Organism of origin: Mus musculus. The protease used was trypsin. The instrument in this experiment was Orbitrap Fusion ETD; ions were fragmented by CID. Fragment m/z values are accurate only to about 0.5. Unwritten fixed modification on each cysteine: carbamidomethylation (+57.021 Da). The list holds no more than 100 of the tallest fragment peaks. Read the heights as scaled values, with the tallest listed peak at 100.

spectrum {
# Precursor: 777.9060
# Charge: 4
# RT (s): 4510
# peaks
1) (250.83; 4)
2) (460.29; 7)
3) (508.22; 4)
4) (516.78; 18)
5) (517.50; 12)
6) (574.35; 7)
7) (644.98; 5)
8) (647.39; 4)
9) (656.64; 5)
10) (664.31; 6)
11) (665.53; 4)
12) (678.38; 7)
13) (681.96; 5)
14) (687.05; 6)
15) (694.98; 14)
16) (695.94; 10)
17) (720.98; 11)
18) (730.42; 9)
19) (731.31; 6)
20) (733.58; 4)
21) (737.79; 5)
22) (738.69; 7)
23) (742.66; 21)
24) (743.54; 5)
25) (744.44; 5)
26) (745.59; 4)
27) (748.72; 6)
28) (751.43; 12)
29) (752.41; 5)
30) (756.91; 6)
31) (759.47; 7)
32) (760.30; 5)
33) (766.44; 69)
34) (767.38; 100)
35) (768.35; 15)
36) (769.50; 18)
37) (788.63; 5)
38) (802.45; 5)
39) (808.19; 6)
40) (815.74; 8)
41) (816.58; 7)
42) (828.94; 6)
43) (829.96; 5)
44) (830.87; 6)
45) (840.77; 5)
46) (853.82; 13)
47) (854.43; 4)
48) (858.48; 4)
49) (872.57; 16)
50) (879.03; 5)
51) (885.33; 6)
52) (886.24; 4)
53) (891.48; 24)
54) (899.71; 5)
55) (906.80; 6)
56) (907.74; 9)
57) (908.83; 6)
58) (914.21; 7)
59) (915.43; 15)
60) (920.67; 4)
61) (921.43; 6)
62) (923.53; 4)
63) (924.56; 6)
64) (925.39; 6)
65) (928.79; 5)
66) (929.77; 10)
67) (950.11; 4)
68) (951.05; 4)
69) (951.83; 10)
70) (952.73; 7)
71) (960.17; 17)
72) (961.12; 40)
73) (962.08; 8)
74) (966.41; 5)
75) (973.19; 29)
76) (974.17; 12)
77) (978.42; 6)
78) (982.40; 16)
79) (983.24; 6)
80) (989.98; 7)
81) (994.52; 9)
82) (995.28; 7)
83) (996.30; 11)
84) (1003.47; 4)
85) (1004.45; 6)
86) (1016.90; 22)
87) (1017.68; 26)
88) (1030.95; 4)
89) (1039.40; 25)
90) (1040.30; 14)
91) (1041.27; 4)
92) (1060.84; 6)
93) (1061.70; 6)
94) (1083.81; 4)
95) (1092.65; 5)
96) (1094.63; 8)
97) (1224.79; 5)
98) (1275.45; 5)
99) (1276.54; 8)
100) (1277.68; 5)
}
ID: (carb)-VSHALAEGLGVIACIGEKLDEREAGITEK (40%)
Marked peaks: 516.78 [y9²⁺], 694.98 [y12²⁺], 751.43 [b7], 752.41 [b7 isotope], 853.82 [y24³⁺], 891.48 [y25³⁺], 921.43 [b9], 960.17 [y17²⁺], 978.42 [b10], 1016.90 [y18²⁺], 1039.40 [b20²⁺]